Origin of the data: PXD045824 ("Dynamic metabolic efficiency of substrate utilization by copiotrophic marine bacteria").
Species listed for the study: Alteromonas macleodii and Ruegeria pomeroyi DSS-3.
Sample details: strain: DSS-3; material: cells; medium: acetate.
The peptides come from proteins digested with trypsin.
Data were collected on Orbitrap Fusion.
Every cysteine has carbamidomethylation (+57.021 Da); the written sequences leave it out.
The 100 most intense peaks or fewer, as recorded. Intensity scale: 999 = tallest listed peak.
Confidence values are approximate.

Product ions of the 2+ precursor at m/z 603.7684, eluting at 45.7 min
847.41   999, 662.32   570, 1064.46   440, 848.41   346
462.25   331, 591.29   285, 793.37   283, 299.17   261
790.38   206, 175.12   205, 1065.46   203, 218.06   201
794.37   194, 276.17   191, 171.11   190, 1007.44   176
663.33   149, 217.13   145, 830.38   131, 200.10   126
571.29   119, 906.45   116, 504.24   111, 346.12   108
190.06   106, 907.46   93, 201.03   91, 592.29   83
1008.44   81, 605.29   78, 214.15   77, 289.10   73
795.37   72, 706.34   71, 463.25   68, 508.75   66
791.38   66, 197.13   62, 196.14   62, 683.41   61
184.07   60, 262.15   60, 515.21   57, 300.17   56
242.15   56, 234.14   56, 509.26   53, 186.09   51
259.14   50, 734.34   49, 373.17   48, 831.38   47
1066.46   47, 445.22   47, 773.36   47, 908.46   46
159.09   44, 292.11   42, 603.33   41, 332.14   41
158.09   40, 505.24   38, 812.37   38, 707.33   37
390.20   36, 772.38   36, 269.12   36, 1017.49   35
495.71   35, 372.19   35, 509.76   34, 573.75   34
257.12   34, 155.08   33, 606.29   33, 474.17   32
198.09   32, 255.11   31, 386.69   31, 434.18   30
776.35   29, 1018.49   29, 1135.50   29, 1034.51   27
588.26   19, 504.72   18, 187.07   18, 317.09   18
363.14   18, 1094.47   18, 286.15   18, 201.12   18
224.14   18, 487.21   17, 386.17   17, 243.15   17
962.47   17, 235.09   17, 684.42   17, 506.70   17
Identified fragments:
158.09  y1-NH3
159.09  immonium W
175.12  y1
186.09  internal GQ
190.06  internal GC-CO
200.10  b3
218.06  internal GC
257.12  internal GQA
259.14  y2-NH3
276.17  y2
289.10  internal AGC
346.12  internal CGQ
386.17  internal GQAE
386.69  y6-H2O²⁺
445.22  y3-NH3
462.25  y3
463.25  y3 M+1
495.71  y8-NH3²⁺
591.29  y4
592.29  y4 M+1
662.32  y5
663.33  y5 M+1
772.38  y6-H2O
773.36  y6-NH3
790.38  y6
791.38  y6 M+1
830.38  y7-NH3
831.38  y7-NH3 M+1
847.41  y7
848.41  y7 M+1
1007.44  y8
1008.44  y8 M+1
1064.46  y9
1065.46  y9 M+1
1066.46  y9 M+2
1135.50  y10
Rank 1: AAGCGQAEWTR (0.99)
Modified residues: only the fixed ones | Elemental formula: C49H75N17O17S | Monoisotopic mass: 1205.5248 Da | Mass error: -2.1 ppm | Intensity explained: 61% | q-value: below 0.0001 | Source protein: Purine nucleoside phosphorylase (SPO0906, Q5LUZ6) | Residues: 208-218 | Protein's organism: Ruegeria pomeroyi | Observed mass: 1205.522 Da | Stretches of unproven order: none
Likely interfering peptide: GIQISTTNQDK [z=2] - b2 171.11, b3 299.17, y3 390.20, y5 605.29, y6 706.34, y7 793.37, y8 906.45, y9 1034.51